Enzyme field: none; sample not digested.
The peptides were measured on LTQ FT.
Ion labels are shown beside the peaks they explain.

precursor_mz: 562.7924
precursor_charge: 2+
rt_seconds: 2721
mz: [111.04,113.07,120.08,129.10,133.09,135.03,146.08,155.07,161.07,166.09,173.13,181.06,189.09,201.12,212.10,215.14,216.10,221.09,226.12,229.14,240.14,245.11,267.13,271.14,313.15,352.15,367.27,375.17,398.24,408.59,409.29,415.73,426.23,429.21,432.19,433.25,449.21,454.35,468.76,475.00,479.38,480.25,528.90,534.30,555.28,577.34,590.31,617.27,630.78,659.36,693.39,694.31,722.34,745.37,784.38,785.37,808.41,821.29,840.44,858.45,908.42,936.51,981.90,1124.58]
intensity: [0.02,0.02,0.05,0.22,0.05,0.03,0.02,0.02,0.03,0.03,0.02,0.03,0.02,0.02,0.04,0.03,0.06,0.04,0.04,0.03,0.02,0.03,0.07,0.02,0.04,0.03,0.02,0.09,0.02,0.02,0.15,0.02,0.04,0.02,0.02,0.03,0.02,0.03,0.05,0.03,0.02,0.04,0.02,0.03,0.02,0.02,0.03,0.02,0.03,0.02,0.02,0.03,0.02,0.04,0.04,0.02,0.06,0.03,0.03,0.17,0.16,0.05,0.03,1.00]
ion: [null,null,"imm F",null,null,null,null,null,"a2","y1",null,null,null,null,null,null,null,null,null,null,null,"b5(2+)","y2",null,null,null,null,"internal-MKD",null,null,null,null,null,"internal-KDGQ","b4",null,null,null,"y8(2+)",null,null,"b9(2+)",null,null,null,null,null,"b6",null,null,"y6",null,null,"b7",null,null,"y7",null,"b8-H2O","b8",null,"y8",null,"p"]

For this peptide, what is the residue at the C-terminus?
F = phenylalanine.

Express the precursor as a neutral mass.
1123.570 Da, the result of (m/z minus 1.00728) times 2.

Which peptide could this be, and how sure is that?
GMKDGQKITF
Posterior probability: 0.99

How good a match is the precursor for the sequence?
The computed m/z is 562.7921; the error is therefore +0.6 ppm.

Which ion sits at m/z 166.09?
m/z 166.09 represents y1, namely the last residue (F), charge 1+.

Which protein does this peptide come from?
DnaJ homolog subfamily A member 1 (DNAJA1, P31689), residues 215 to 224.

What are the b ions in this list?
b4, b5, b6, b7, b8 and b9.